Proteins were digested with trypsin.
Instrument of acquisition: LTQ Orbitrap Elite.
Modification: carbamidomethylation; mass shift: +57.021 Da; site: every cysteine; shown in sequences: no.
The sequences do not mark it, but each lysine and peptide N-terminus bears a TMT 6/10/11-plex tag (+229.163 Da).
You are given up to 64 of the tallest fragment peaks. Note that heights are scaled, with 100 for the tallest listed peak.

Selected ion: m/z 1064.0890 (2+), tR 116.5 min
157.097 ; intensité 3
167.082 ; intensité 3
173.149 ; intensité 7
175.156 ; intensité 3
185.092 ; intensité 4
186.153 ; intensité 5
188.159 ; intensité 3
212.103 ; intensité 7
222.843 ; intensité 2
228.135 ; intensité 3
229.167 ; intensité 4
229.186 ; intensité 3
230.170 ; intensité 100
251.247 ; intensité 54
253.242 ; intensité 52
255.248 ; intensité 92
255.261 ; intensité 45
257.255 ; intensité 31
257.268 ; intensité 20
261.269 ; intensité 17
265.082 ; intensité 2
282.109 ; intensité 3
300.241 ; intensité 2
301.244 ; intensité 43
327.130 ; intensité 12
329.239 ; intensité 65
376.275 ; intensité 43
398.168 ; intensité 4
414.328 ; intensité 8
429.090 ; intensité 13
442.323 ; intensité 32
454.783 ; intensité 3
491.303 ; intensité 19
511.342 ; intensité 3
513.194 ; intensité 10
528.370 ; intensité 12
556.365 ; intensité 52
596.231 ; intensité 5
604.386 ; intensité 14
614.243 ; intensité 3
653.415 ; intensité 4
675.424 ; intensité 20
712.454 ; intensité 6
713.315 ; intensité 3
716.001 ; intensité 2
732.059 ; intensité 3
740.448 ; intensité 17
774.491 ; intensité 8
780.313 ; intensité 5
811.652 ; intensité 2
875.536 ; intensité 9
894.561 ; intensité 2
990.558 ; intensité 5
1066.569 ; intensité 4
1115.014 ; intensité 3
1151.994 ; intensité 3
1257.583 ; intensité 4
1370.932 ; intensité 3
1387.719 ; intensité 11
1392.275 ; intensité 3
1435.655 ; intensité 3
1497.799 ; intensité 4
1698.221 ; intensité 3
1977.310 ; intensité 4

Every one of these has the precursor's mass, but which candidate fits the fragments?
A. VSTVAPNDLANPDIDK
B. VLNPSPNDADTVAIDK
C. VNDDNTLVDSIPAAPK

Chosen: B (VLNPSPNDADTVAIDK). Matched b and y ion counts: 4 for A, 14 for B and 3 for C.

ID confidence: 0.99
Ions assigned: {"cleaved tag": 230.170, "a1": 301.244, "internal-PND": 327.130, "b1": 329.239, "y1": 376.275, "internal-PNDA": 398.168, "a2": 414.328, "b2": 442.323, "y2": 491.303, "internal-PNDAD": 513.194, "a3": 528.370, "b3": 556.365, "y3": 604.386, "internal-PNDADT": 614.243, "b4": 653.415, "y4": 675.424, "a5": 712.454, "b5": 740.448, "y5": 774.491, "y6": 875.536, "y7": 990.558, "b8": 1066.569, "y11": 1387.719}